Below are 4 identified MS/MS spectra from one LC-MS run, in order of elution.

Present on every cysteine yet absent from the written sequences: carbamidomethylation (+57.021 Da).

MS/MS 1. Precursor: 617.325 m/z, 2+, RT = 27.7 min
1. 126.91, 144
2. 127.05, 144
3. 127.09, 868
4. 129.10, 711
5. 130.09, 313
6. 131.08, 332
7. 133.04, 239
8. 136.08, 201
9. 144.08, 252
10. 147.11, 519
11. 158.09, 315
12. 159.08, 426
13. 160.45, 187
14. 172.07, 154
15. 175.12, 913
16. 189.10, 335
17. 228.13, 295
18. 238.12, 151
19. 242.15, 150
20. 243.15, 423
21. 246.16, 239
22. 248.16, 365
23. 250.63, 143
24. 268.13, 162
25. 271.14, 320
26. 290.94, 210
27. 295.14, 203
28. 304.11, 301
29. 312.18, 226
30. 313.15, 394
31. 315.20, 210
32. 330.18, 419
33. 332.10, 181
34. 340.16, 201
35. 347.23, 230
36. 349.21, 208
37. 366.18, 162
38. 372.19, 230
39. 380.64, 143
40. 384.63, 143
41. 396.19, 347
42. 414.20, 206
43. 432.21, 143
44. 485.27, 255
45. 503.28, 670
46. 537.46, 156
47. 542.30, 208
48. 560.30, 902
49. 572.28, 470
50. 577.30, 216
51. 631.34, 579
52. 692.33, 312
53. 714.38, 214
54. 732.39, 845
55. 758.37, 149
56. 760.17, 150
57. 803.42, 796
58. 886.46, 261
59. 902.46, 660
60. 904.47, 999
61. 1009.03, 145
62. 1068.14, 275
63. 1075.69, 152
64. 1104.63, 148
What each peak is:
y1	147.11
y2	248.16
y3	349.21
y5	503.28
y6	560.30
y7	631.34
y8	732.39
y9	803.42
y10	904.47
b3	330.18
y1-H2O	129.10
y1-NH3	130.09
y5-H2O	485.27
y6-H2O	542.30
y8-H2O	714.38
y10-H2O	886.46
b3-NH3	313.15
b4-NH3	414.20
Sequence: (carb)-SAKTATAGPGTTK (high, 99%)

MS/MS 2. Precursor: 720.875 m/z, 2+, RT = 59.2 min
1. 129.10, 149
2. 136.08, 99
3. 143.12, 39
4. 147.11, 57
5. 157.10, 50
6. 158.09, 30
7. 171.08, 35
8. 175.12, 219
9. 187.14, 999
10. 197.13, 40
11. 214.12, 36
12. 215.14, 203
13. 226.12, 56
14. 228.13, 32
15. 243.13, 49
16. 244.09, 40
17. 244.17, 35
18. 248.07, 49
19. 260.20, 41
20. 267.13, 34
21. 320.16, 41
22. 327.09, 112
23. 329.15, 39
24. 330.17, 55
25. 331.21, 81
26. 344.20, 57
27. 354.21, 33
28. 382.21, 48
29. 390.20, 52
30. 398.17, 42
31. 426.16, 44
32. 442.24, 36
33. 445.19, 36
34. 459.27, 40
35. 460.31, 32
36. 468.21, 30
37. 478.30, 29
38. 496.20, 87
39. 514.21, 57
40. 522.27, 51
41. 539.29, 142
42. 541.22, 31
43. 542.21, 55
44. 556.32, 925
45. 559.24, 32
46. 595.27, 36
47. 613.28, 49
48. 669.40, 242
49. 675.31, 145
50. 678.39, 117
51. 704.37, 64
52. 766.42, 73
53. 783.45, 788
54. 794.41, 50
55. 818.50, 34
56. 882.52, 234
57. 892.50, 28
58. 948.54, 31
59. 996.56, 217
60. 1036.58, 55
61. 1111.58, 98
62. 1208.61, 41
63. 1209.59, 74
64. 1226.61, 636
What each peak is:
y1	175.12
y3	331.21
y4	459.27
y5	556.32
y6	669.40
y7	783.45
y8	882.52
y9	996.56
y10	1111.58
b2	243.13
b3	330.17
b4	445.19
b5	559.24
y1-NH3	158.09
y4-NH3	442.24
y5-NH3	539.29
y7-NH3	766.42
b5-H2O	541.22
b5-NH3	542.21
a2	215.14
internal-GV-CO	129.10
internal-GV	157.10
internal-NV	214.12
internal-PQ	226.12
internal-NL	228.13
internal-DNV	329.15
internal-PQGV	382.21
Sequence: (ac)-SLSDNVNLPQGVR (high, 99%)

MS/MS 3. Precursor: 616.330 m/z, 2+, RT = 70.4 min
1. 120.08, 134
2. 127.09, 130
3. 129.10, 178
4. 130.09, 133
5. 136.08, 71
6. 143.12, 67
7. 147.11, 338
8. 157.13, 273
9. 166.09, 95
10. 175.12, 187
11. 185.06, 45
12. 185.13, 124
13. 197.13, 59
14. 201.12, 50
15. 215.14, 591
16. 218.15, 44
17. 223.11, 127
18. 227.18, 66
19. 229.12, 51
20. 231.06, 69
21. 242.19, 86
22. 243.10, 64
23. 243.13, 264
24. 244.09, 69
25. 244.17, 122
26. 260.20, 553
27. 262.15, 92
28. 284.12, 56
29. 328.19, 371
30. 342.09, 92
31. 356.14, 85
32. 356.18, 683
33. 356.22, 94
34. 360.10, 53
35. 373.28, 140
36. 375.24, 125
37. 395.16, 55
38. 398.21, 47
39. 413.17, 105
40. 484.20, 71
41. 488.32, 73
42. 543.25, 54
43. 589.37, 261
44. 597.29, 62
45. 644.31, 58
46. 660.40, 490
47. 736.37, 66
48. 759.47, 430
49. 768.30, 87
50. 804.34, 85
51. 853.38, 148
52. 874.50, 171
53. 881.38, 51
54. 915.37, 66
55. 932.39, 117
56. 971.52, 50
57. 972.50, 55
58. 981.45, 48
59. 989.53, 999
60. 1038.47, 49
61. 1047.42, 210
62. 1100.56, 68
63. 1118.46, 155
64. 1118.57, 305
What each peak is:
y1	175.12
y2	262.15
y3	375.24
y4	488.32
y5	589.37
y6	660.40
y7	759.47
y8	874.50
y9	989.53
y10	1118.57
b2	243.13
y9-H2O	971.52
y9-NH3	972.50
y10-H2O	1100.56
a2	215.14
internal-LS	201.12
internal-IL	227.18
internal-N(deam)D	231.06
internal-EN(deam)D-H2O	342.09
internal-EN(deam)D	360.10
Sequence: IEN(deam)DVATILSR (high, 99%)

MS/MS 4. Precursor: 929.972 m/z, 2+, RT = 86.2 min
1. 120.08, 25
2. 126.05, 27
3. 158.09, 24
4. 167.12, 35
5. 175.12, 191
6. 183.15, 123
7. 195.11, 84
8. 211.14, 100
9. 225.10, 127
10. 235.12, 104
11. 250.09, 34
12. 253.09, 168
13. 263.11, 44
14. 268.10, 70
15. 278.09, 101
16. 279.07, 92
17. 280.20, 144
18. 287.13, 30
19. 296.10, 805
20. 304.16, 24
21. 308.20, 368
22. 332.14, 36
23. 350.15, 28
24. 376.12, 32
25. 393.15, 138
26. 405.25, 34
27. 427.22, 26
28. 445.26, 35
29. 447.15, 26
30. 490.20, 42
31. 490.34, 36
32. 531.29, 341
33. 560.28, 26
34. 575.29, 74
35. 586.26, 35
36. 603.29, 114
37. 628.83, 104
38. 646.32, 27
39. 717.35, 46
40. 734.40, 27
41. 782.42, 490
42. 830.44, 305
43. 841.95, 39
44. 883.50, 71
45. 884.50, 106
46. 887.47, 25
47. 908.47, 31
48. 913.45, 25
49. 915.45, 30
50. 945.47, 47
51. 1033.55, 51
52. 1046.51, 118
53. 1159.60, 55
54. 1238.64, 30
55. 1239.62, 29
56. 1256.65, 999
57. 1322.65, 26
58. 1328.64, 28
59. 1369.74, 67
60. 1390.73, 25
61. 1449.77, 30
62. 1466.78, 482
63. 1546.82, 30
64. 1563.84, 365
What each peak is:
y1	175.12
y2	304.16
y4	531.29
y5	646.32
y6	717.35
y7	830.44
y8	945.47
y9	1046.51
y10	1159.60
y11	1256.65
y11^2	628.83
y12	1369.74
y13	1466.78
y14	1563.84
y14^2	782.42
b2	296.10
b3	393.15
b4	490.20
b5	603.29
b12	1328.64
y1-NH3	158.09
y2-NH3	287.13
y11-H2O	1238.64
y11-NH3	1239.62
y13-NH3	1449.77
y14-NH3	1546.82
y15-H2O^2	841.95
b2-H2O	278.09
a2	268.10
a5	575.29
internal-PP-CO	167.12
internal-PI-CO	183.15
internal-PP	195.11
internal-PI	211.14
internal-HP	235.12
internal-PPI	308.20
internal-PPIP	405.25
internal-PITD	427.22
internal-HPPI	445.26
Sequence: (carb)-DHPPIPITDLADNIER (high, 99%)

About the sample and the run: Origin (species): Homo sapiens. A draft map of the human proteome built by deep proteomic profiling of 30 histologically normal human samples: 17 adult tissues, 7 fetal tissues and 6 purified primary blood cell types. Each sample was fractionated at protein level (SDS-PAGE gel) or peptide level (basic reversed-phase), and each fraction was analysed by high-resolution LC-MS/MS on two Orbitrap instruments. Sample conditions: clinical group: histologically normal; time: fetal; material: brain; extract: basic reversed-phase peptide fractionation; method: basic reversed-phase fractionation, LTQ Orbitrap Elite; fraction: 02. The proteins underwent trypsin digestion. Fragmentation by HCD.